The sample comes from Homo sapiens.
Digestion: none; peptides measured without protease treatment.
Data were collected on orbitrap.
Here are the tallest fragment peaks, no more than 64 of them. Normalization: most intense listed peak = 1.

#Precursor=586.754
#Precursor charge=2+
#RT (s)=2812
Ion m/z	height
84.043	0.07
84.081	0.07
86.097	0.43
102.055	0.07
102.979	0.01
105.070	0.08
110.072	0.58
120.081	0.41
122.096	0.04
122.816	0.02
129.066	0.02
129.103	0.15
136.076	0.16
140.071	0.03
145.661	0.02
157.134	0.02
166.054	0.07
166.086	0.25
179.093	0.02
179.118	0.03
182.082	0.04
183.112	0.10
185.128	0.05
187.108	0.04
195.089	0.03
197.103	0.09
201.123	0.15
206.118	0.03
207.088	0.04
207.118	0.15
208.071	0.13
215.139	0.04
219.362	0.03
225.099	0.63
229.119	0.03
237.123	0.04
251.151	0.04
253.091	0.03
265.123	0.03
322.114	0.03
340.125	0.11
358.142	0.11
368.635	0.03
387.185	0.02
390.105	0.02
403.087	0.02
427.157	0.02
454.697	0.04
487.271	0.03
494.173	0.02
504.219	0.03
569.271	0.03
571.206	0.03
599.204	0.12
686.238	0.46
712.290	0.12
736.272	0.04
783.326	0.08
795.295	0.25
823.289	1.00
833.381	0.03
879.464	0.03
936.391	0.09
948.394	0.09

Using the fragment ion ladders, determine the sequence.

The neutral mass of the precursor (m/z 586.754, 2+) is 1171.493 Da.

y ladder, starting at 19.018 for water plus a proton, read from the C-terminus:
y1 166.086: +147.068 = F
y2 237.123: +71.037 = A
y4 487.271: +250.148 = a gap (could be H + L/I, in either order)
y(n) 833.381: +346.110 = residues not identified by this step
y(n) 948.394: +115.013 = D
MH+ - last y ion: 224.11 = a gap (could be H + S, in either order)

Take a proton (1.007) as the start and read the b series from the N-terminus:
b2 225.099: +224.092 = a gap (could be H + S, in either order)
b3 340.125: +115.026 = D
b4 427.157: +87.032 = S
b6 571.206: +144.049 = a gap (could be G + S, in either order)
b7 686.238: +115.032 = D
b8 823.289: +137.051 = H
b9 936.391: +113.102 = L/I
Between the last b ion and the whole peptide (MH+ - H2O): 218.10 = a gap (could be A + F, in either order)

Putting the steps together: (224.092 Da)DS(144.049 Da)DHLAF. This is not a full sequence. I and L are not distinguished.

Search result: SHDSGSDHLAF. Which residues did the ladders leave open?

224.092 = SH (calculated 224.091)
144.049 = GS (calculated 144.053)
Its calculated mass is 1171.489 Da, and the precursor gives 1171.493.

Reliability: 0.99
Peak identities: y1 at 166.086, y2 at 237.123, y4 at 487.271, y8 at 833.381, y9 at 948.394, b2 at 225.099, b3 at 340.125, b4 at 427.157, b6 at 571.206, b7 at 686.238, b8 at 823.289, b9 at 936.391, b10²⁺ at 504.219, b2-H2O at 207.088, b3-H2O at 322.114, a2 at 197.103, int LA-CO at 157.134, int LA at 185.128, int HL at 251.151, Imm-L/I at 86.097, Imm-H at 110.072, Imm-F at 120.081